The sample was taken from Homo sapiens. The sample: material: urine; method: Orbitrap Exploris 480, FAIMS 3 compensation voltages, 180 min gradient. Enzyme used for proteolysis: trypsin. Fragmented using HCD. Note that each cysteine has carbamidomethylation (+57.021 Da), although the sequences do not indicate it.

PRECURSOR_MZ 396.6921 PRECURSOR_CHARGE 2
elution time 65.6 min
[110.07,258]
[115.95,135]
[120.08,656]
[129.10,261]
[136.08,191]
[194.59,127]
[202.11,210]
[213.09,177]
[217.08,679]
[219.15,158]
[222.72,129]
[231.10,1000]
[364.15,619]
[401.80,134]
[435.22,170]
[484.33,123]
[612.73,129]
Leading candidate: SEFVVPD (85%); else other (15%)
Mods: none
Chemical formula: C36H53N7O13
Mass error: -0.6 ppm
Bonds covered: 3 of 6
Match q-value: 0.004
Protein match: Ganglioside GM2 activator (GM2A, P17900)
Organism: Homo sapiens
Neutral mass: 791.370 Da
Residues the ladder does not order: S1-E2, P6-D7
Labelled peaks:
120.08 F immonium
213.09 y2-H2O
217.08 b2
231.10 y2
364.15 b3